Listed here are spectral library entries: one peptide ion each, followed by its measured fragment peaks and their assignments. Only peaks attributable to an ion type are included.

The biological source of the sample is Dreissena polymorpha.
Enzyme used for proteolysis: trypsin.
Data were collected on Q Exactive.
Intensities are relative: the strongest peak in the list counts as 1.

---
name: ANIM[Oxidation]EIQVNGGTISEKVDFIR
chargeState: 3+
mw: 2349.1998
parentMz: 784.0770
ms2:
  169.060: 0.271  # b_2-NH3
  175.119: 0.588  # y_1
  183.113: 0.067  # IS-H2O internal
  186.087: 1.000  # b_2
  187.144: 0.356  # TI-CO internal
  197.128: 0.228  # TI-H2O internal
  200.139: 0.217  # NI-CO internal
  201.123: 0.073  # IS internal
  215.139: 0.347  # TI internal
  228.134: 0.263  # NI internal
  242.150: 0.283  # IQ internal
  261.127: 0.175  # IM[Oxidation] internal
  271.178: 0.093  # a_3
  277.086: 0.310  # M[Oxidation]E internal
  288.203: 0.107  # y_2
  299.172: 0.472  # b_3
  353.180: 0.182  # EIQ-H2O internal
  371.191: 0.092  # EIQ internal
  390.169: 0.540  # IM[Oxidation]E internal
  435.272: 0.501  # y_3
  446.208: 0.107  # b_4
  550.301: 0.318  # y_4
  575.245: 0.102  # b_5
  649.365: 0.315  # y_5
  661.354: 0.271  # y_12++
  718.382: 0.378  # y_13++
  759.400: 0.069  # y_14-NH3++
  767.920: 0.320  # y_14++
  777.462: 0.308  # y_6
  822.933: 0.233  # y_15-H2O++
  823.434: 0.530  # y_15-NH3++
  831.944: 0.298  # y_15++
  888.481: 0.222  # y_16++
  906.502: 0.241  # y_7
  953.004: 0.106  # y_17++
  993.540: 0.946  # y_8
  1026.522: 0.089  # y_18++
  1106.613: 0.283  # y_9
  1207.647: 0.087  # y_10
  1264.675: 0.222  # y_11
  1321.694: 0.442  # y_12
  1418.728: 0.072  # y_13-NH3
  1435.747: 0.951  # y_13
  1534.825: 0.261  # y_14
  1662.876: 0.086  # y_15
How sure: 0.99

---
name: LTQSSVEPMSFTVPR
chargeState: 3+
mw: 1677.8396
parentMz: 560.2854
ms2:
  120.081: 1.000  # imm(F)
  158.093: 0.040  # y_1-NH3
  173.128: 0.081  # TV-CO internal
  175.119: 0.379  # y_1
  186.123: 0.040  # y_3++
  187.107: 0.038  # SV internal
  187.144: 0.116  # a_2
  197.128: 0.128  # b_2-H2O
  199.108: 0.035  # EP-CO internal
  201.123: 0.064  # TV internal
  207.112: 0.076  # SF-CO internal
  215.140: 0.079  # b_2
  216.098: 0.029  # QS internal
  227.102: 0.031  # EP internal
  235.108: 0.300  # SF internal
  255.144: 0.098  # y_2-NH3
  272.172: 0.162  # y_2
  325.186: 0.073  # b_3-H2O
  472.291: 0.169  # y_4
  616.326: 0.080  # b_6
  619.354: 0.078  # y_5
  706.390: 0.332  # y_6
  837.427: 0.107  # y_7
  934.480: 0.119  # y_8
How sure: 0.99

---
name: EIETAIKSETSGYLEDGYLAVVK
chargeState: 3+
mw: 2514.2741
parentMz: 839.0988
ms2:
  173.091: 0.103  # TA internal
  215.139: 1.000  # a_2
  225.122: 0.166  # b_2-H2O
  243.133: 0.326  # b_2
  246.181: 0.322  # y_2
  302.133: 0.116  # ETA internal
  334.176: 0.116  # GYL internal
  336.118: 0.122  # DGY internal
  345.250: 0.197  # y_3
  405.212: 0.113  # GYLA internal
  416.287: 0.328  # y_4
  455.211: 0.113  # b_4-H2O
  526.251: 0.271  # b_5-H2O
  529.370: 0.200  # y_5
  544.260: 0.159  # b_5
  639.333: 0.135  # b_6-H2O
  749.461: 0.348  # y_7
  864.483: 0.599  # y_8
  975.507: 0.109  # y_9-H2O
  993.526: 0.883  # y_9
  1106.609: 0.380  # y_10
  1228.604: 0.113  # b_12-H2O
  1246.615: 0.151  # b_12
How sure: 0.99

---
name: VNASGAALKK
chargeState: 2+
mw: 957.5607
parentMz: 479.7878
ms2:
  72.081: 1.000  # imm(V)
  84.081: 0.504  # imm(K-NH3)
  86.097: 0.147  # imm(L/I)
  87.056: 0.025  # imm(N)
  129.102: 0.746  # y_1-H2O
  130.087: 0.074  # y_1-NH3
  147.113: 0.088  # y_1
  158.093: 0.089  # NA-CO internal
  186.088: 0.078  # NA internal
  186.123: 0.082  # a_2
  197.092: 0.130  # b_2-NH3
  200.104: 0.024  # GAA internal
  214.119: 0.478  # b_2
  216.098: 0.026  # ASG internal
  242.186: 0.070  # LK internal
  257.199: 0.028  # y_2-H2O
  275.207: 0.151  # y_2
  285.156: 0.063  # b_3
  287.135: 0.041  # ASGA internal
  388.289: 0.028  # y_3
  430.254: 0.087  # y_9++
  459.329: 0.026  # y_4
  587.390: 0.169  # y_6
  674.422: 0.282  # y_7
  745.456: 0.308  # y_8
  842.467: 0.028  # y_9-NH3
  859.498: 0.190  # y_9
How sure: 0.99

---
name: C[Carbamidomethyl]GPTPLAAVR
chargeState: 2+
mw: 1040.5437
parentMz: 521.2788
ms2:
  86.097: 0.636  # imm(L/I)
  133.043: 0.159  # a_1
  158.092: 0.034  # y_1-NH3
  175.119: 0.297  # y_1
  190.064: 0.131  # a_2
  218.059: 0.237  # b_2
  313.703: 0.263  # y_6++
  315.111: 0.092  # b_3
  353.217: 0.063  # PLAA internal
  355.220: 0.088  # y_7-H2O++
  416.262: 0.187  # y_4
  512.271: 0.064  # prec-H2O++
  529.344: 0.103  # y_5
  626.399: 1.000  # y_6
  727.448: 0.136  # y_7
  824.498: 0.405  # y_8
How sure: 0.99